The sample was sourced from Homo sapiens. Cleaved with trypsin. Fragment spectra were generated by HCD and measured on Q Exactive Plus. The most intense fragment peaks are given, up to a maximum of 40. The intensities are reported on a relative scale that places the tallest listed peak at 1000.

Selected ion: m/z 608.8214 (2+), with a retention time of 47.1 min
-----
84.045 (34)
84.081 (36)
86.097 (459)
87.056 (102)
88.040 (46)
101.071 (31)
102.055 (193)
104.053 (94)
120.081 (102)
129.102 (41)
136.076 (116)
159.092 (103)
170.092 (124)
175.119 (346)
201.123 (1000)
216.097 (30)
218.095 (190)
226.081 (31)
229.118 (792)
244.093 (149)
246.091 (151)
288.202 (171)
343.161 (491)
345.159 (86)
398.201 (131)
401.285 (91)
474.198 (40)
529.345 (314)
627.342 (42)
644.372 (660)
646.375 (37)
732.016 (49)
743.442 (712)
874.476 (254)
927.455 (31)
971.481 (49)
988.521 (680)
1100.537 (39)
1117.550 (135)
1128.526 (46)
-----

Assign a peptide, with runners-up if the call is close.
VENMVDQLLR
Confidence in the match: very strong

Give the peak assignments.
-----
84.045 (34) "imm(E-H2O)"
84.081 (36) "n/a"
86.097 (459) "imm(L/I)"
87.056 (102) "imm(N)"
88.040 (46) "imm(D)"
101.071 (31) "imm(Q)"
102.055 (193) "imm(E)"
104.053 (94) "imm(M)"
120.081 (102) "n/a"
129.102 (41) "n/a"
136.076 (116) "n/a"
159.092 (103) "n/a"
170.092 (124) "n/a"
175.119 (346) "y1"
201.123 (1000) "a2"
216.097 (30) "int. EN-CO"
218.095 (190) "int. NM-CO"
226.081 (31) "int. EN-H2O"
229.118 (792) "b2"
244.093 (149) "int. EN"
246.091 (151) "int. NM"
288.202 (171) "y2"
343.161 (491) "b3"
345.159 (86) "int. NMV"
398.201 (131) "n/a"
401.285 (91) "y3"
474.198 (40) "b4"
529.345 (314) "y4"
627.342 (42) "y5-NH3"
644.372 (660) "y5"
646.375 (37) "n/a"
732.016 (49) "n/a"
743.442 (712) "y6"
874.476 (254) "y7"
927.455 (31) "n/a"
971.481 (49) "n/a"
988.521 (680) "y8"
1100.537 (39) "y9-NH3"
1117.550 (135) "n/a"
1128.526 (46) "n/a"
-----

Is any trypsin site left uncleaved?
No missed cleavages.

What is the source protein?
Isoleucine--tRNA ligase, cytoplasmic (IARS1, P41252), residues 419 to 428.

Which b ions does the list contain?
b2, b3 and b4.

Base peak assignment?
The ion a2 gives the peak at m/z 201.123; it corresponds to the first 2 residues (VE), charge 1+, minus CO.